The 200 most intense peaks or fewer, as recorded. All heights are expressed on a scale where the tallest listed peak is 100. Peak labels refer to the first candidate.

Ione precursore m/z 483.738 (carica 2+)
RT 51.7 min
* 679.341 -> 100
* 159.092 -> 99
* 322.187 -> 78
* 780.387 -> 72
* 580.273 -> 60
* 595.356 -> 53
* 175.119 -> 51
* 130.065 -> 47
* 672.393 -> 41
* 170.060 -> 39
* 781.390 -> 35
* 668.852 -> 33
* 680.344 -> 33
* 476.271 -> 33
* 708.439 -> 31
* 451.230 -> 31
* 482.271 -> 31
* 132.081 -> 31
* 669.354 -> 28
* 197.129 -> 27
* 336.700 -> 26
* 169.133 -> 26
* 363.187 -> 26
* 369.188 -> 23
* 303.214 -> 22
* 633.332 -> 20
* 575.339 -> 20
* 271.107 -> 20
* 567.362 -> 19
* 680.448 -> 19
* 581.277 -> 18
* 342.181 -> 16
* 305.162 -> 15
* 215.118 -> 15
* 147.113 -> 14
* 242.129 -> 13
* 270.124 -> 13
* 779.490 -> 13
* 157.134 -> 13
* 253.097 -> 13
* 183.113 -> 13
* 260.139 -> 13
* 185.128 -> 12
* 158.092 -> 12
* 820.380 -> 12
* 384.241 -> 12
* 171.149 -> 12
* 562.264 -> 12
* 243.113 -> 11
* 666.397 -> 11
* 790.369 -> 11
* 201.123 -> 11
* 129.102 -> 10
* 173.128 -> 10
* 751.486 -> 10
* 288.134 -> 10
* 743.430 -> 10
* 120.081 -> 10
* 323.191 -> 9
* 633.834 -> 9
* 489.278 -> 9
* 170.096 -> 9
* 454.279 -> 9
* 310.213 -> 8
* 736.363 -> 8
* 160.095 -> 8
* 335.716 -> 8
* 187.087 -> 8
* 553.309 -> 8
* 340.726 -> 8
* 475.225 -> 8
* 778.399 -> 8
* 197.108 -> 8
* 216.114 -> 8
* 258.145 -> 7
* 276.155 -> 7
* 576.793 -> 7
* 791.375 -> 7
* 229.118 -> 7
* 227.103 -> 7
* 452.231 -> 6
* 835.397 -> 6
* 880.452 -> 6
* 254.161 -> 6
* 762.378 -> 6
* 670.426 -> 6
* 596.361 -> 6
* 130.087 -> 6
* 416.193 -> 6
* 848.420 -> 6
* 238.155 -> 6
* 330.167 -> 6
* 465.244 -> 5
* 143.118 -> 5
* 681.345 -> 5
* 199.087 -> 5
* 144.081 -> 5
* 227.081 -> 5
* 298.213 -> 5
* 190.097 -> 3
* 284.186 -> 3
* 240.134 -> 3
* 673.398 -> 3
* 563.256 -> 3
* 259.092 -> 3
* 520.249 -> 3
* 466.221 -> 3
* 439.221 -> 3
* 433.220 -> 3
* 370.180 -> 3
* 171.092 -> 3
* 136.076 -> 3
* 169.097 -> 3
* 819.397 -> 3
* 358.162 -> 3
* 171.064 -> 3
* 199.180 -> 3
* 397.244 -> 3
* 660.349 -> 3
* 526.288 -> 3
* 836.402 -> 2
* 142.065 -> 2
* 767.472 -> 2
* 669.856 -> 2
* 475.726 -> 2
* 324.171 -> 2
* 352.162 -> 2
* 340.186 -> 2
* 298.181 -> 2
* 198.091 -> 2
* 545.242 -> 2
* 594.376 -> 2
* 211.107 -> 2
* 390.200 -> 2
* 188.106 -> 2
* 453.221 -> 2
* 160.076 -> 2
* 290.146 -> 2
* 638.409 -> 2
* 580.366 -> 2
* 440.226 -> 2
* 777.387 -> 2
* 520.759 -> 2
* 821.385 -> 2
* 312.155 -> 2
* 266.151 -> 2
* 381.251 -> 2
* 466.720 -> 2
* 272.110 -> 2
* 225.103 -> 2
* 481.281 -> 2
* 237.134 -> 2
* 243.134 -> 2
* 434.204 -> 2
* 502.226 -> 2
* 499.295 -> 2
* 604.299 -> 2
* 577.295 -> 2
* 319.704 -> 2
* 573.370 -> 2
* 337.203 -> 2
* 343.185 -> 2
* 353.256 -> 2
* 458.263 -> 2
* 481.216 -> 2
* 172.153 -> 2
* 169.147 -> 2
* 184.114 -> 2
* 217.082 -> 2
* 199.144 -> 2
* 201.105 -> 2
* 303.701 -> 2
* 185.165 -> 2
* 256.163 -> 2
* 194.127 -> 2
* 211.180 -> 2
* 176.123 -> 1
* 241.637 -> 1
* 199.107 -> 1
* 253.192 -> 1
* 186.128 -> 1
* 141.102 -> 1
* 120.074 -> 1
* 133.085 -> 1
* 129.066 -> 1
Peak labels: 120.08 imm(F); 158.09 y1-NH3; 159.09 imm(W); 160.10 imm(W) M+1; 175.12 y1; 176.12 y1 M+1; 260.14 a2; 270.12 b2-H2O; 288.13 b2; 305.16 y2-NH3; 312.16 internal TVE-H2O; 322.19 y2; 323.19 y2 M+1; 330.17 internal TVE; 358.16 internal VEE; 369.19 b3-H2O; 433.22 y3-H2O; 434.20 y3-NH3; 451.23 y3; 452.23 y3 M+1; 475.23 prec-NH3²⁺; 475.73 prec-NH3²⁺ M+1; 562.26 y4-H2O; 580.27 y4; 581.28 y4 M+1; 679.34 y5; 680.34 y5 M+1; 681.35 y5 M+2; 762.38 y6-H2O; 780.39 y6; 781.39 y6 M+1
Match: WTVEEFR
Estimated probability: 0.99
Chemical formula: C45H63N11O13
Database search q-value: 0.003
Protein's organism: Mycobacterium tuberculosis

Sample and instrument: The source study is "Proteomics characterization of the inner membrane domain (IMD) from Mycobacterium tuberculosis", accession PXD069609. organism=Mycobacterium tuberculosis TBR27. Sample conditions: material: inner membrane domain fraction; medium: Middlebrook 7H9 with OADC. The protease here was trypsin. Instrument of acquisition: Q Exactive.